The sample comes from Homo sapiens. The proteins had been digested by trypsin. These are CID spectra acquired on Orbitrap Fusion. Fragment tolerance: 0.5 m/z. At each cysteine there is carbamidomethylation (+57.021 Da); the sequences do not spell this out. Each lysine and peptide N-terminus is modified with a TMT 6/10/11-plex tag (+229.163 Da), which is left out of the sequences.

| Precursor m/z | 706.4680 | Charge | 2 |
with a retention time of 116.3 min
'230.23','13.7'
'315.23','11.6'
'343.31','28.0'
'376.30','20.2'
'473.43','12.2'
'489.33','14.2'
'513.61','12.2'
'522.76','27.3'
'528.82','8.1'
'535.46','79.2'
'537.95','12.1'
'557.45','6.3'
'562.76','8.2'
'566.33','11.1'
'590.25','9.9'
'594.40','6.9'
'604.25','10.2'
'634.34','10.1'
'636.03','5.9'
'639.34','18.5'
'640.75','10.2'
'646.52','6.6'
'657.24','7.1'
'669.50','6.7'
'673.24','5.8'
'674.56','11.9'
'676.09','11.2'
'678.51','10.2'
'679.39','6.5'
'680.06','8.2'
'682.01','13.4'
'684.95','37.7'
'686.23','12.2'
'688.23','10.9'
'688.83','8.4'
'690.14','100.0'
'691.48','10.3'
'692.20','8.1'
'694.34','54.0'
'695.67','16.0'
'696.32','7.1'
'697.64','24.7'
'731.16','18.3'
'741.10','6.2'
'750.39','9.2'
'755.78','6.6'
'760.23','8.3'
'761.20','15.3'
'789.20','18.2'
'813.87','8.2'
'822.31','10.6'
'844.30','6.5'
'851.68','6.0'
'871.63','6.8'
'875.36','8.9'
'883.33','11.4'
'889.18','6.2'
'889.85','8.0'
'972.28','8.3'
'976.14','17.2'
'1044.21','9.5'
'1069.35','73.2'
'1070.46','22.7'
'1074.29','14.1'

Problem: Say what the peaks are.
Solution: 376.30 (y1), 489.33 (y2), 1069.35 (y8), 535.46 (y8(2+)), 343.31 (b1), 691.48 (b5-H2O), 315.23 (a1), 590.25 (y3 or b4-H2O), 697.64 (p-H2O(2+)), 1070.46 (y8 isotope)

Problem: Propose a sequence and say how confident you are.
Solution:
  LPPATLTLK - 0.98